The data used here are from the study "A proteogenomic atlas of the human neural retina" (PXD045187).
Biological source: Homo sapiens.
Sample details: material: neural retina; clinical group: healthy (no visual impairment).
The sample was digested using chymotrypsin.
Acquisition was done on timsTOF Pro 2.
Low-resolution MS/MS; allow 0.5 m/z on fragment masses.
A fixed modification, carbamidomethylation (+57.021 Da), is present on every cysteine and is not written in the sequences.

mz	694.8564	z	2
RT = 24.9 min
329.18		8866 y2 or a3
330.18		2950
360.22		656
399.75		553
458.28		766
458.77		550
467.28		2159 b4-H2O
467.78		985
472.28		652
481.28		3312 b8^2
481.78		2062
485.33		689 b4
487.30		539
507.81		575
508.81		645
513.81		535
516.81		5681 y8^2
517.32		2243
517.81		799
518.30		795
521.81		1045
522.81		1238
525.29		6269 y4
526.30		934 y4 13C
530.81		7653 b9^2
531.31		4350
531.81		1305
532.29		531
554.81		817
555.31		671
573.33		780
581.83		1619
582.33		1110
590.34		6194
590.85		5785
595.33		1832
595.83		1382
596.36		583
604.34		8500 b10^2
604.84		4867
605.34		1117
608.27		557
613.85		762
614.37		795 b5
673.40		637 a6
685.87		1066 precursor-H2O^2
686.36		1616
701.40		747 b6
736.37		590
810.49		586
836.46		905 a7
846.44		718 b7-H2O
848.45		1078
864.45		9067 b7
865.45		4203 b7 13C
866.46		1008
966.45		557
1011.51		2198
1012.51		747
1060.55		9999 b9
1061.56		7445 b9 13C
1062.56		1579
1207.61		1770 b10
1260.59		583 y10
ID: KLDKESYPVFY (prob. 0.99)
PTMs: none; Molecular formula: C67H97N13O19; Theoretical neutral mass: 1387.7024 Da; Precursor error: -3.0 ppm; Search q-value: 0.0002; Measured neutral mass: 1387.698 Da; Residues whose order the peaks leave open: L2-D3